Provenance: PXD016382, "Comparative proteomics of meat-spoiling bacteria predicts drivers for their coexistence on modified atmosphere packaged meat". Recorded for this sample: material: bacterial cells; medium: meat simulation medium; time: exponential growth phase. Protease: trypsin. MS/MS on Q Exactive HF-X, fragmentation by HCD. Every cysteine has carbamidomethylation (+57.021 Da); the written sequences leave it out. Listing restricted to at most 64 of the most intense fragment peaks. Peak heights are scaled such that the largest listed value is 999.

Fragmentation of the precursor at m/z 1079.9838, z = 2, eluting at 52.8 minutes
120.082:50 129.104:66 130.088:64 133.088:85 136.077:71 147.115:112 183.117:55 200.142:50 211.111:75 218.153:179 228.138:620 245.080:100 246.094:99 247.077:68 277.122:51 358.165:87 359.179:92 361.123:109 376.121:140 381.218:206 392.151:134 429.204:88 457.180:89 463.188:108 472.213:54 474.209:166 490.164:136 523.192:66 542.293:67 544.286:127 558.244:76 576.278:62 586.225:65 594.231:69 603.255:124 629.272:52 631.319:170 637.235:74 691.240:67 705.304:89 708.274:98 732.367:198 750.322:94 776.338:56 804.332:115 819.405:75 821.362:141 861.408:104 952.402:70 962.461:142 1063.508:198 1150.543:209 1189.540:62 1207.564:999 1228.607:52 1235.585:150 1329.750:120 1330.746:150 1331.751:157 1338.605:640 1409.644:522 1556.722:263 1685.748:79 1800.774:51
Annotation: y1+ = 147.115, y2+ = 218.153, y3+ = 381.218, y4+ = 544.286, y5+ = 631.319, y6+ = 732.367, y7+ = 861.408, y8+ = 962.461, y9+ = 1063.508, y10+ = 1150.543, y11+ = 1207.564, y12+ = 1338.605, y13+ = 1409.644, y14+ = 1556.722, y15+ = 1685.748, y16+ = 1800.774, b2+ = 228.138, b3+ = 359.179, b4+ = 474.209, b5+ = 603.255, b6+ = 750.322, b7+ = 821.362, b8+ = 952.402, y1-H2O+ = 129.104, y1-NH3+ = 130.088, b2-NH3+ = 211.111, b4-NH3+ = 457.180, b5-NH3+ = 586.225, b7-NH3+ = 804.332, a2+ = 200.142, DE internal = 245.080, NM internal = 246.094, MD internal = 247.077, EF internal = 277.122, NMD internal = 361.123, MDE internal = 376.121, DEF internal = 392.151, DEFA internal = 463.188, NMDE internal = 490.164, MDEF internal = 523.192, immonium F = 120.082, immonium Y = 136.077
Sequence: LNMDEFAMGSTTETSYYAK (confidence 99%)
Chemical formula: C93H139N21O34S2 | Calculated monoisotopic mass: 2157.9235 Da | Precursor mass error: +13.7 ppm | Matched intensity: 80% | Cleavages seen: 17 of 18 | Protein's organism: Brochothrix thermosphacta | Order not shown by the fragments: L1-N2